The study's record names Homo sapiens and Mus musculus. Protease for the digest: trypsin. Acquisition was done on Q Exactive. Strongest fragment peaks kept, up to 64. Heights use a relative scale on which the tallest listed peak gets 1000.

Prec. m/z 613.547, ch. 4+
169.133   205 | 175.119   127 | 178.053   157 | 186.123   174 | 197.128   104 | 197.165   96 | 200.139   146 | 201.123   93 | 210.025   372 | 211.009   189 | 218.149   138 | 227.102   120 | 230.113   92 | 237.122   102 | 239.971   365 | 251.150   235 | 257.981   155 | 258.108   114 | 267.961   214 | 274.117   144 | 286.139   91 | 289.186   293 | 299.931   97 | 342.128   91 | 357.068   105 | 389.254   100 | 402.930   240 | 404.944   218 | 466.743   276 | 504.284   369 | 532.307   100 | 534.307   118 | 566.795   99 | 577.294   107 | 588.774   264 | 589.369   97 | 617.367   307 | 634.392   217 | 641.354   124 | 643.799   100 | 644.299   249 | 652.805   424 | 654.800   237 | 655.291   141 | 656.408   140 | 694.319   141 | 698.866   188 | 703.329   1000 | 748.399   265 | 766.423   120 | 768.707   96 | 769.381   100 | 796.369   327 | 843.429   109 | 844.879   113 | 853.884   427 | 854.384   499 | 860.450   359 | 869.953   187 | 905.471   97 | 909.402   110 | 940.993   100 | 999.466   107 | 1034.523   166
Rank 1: KIFDLQDWTQEDERDKDAAK - strong, 90%
Formula: C106H163N29O38 | Calculated mass: 2450.1714 Da | Backbone bonds with an ion: 12 of 19 | Protein's organism: Homo sapiens
Marked peaks: y2 (218.149), y3 (289.186), y5 (532.307), y8(2+) (466.743), y10(2+) (588.774), y11(2+) (652.805), y12(2+) (703.329), y13(2+) (796.369), y14(2+) (853.884), b3 (389.254), b4 (504.284), b5 (617.367), b7 (860.450), y2-H2O (200.139), y2-NH3 (201.123), y11-H2O(2+) (643.799), y11-NH3(2+) (644.299), y14-H2O(2+) (844.879), y15-NH3(2+) (909.402), b3-H2O(2+) (186.123), b7-NH3 (843.429), a5 (589.369), internal TQ (230.113), internal QE (258.108), y14(2+) 13C (854.384)